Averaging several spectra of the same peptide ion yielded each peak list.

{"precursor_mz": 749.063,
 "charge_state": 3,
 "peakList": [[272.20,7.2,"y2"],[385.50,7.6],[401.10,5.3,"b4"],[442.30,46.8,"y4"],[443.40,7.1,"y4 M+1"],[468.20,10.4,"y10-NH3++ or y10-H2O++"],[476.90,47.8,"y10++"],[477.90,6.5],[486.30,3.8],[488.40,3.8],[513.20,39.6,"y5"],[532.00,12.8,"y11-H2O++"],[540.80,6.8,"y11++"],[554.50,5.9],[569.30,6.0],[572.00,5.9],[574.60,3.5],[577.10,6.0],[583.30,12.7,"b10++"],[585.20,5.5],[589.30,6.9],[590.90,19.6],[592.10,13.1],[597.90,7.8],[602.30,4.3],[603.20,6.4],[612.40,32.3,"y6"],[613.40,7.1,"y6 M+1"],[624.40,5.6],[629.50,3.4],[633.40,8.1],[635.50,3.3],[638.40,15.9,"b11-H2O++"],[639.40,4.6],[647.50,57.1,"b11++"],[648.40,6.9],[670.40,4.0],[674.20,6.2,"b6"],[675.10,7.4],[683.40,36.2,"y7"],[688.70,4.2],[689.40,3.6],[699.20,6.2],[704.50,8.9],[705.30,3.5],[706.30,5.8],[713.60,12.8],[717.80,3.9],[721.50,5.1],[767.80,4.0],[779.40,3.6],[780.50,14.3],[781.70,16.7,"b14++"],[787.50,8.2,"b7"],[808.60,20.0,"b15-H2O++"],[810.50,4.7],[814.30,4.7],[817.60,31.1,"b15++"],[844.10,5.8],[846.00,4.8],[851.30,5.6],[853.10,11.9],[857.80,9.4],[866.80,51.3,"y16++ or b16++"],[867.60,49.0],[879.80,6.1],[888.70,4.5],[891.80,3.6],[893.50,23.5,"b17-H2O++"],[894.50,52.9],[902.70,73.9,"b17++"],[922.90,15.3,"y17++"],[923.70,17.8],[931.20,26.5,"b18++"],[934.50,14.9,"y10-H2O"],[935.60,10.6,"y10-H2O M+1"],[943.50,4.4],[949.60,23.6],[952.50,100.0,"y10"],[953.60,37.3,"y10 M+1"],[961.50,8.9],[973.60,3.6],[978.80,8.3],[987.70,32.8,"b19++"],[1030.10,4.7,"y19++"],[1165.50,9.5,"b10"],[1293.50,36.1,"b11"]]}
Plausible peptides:
1. ADDVIC[+57.0215]LHQLQPTAAVAGLPR: confident
Modifications: carbamidomethylation on C6
Formula: C97H161N29O30S
Protein: Isochorismate synthase MenF (menF, P38051)
Location: 330-350

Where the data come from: organism=Escherichia coli. Fragmentation method: CID. Fragment tolerance: 0.5 m/z.